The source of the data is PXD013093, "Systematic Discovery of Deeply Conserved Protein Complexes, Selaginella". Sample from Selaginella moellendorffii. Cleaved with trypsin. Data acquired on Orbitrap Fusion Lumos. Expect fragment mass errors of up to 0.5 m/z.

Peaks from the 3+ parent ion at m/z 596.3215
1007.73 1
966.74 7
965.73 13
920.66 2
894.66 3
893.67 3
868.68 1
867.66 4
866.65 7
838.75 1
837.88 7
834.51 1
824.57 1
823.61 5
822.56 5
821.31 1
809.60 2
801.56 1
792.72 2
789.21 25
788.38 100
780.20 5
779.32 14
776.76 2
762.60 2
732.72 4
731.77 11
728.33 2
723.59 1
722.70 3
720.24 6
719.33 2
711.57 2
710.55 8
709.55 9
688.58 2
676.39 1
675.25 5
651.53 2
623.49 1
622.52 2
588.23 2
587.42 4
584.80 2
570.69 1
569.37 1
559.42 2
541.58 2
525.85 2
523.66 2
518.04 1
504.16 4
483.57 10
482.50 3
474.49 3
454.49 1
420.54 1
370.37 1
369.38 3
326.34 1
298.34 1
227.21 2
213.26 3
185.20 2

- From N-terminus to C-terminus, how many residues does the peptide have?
  Residue count: 16.

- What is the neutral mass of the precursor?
  In daltons, 1785.943, from (m/z − 1.00728) × 3.

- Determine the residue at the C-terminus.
  Lysine (K).

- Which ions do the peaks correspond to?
  185.20  a2
213.26  b2
731.77  y13^2
779.32  y14-18^2 or y14-17^2
788.38  y14^2

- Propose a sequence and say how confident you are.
  IVILSHGFGTDQSVWK (very high, 99%)